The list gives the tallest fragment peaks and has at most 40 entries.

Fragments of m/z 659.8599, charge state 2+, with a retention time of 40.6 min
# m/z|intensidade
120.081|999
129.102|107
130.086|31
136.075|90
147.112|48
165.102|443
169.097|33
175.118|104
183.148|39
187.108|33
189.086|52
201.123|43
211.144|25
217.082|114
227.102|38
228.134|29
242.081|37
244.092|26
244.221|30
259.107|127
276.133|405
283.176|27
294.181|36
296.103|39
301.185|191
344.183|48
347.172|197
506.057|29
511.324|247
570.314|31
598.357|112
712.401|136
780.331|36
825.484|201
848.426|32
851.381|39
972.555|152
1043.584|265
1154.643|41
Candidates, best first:
- FQAFLNSPIGPK | 99%
Formula: C63H95N15O16; Organism: Arabidopsis thaliana; Order taken from the database: F1-Q2, P8-I9, G10-P11
Ions assigned: 120.081 (imm(F)); 129.102 (y1-H2O); 130.086 (y1-NH3); 147.112 (y1); 183.148 (int. PI-CO); 211.144 (int. PI); 228.134 (int. LN); 259.107 (b2-NH3); 276.133 (b2); 283.176 (y3-H2O); 301.185 (y3); 347.172 (b3); 511.324 (y5); 598.357 (y6); 712.401 (y7); 825.484 (y8); 972.555 (y9); 1043.584 (y10)

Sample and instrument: The origin of the sample is Arabidopsis thaliana. The sample: material: seedlings; genotype: expressing LTi6b-GFP; treatment: control bait LTi6b-GFP; time: 10 days old; extract: GFP-Trap immunoprecipitation, on-bead trypsin digest. Peptides were produced with trypsin as the protease. Precursors were fragmented using HCD; instrument: Q Exactive.